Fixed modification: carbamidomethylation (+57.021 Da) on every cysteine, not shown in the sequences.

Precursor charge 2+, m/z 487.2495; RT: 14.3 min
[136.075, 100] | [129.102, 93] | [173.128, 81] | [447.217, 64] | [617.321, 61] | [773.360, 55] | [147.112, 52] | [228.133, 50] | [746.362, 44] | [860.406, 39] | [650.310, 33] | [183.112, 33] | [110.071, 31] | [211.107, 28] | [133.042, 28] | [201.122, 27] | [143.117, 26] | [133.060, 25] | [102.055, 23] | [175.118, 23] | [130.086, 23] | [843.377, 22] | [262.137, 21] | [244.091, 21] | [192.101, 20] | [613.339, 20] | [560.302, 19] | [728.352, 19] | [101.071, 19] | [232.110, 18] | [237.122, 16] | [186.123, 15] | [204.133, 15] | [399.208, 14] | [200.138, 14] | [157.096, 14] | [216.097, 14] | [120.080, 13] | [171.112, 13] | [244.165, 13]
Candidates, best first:
1. LNEGLGQDK | 99%
Mods: none | Chemical formula: C40H68N12O16 | Theoretical neutral mass: 972.4876 Da | Mass error: -3.3 ppm | Matched intensity: 47% | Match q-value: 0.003 | Source protein: Rootletin-like isoform X1 (LOC116290534, A0A6P8HCS5) | Order taken from the database: G6-Q7
Peak annotations: y1-H2O (129.102), y4 (447.217), y6 (617.321), y1 (147.112), b2 (228.133), y7 (746.362), y8 (860.406), b2-NH3 (211.107), imm. E (102.055), y1-NH3 (130.086), y8-NH3 (843.377), y2 (262.137), y5 (560.302), y7-H2O (728.352), imm. Q (101.071), a2 (200.138)

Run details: Organism: Actinia fragacea. Conditions of this sample: extract: SDT buffer protein extract, trypsin digest. The digest was prepared with trypsin. The measurements used Q Exactive HF as the mass spectrometer and HCD for fragmentation.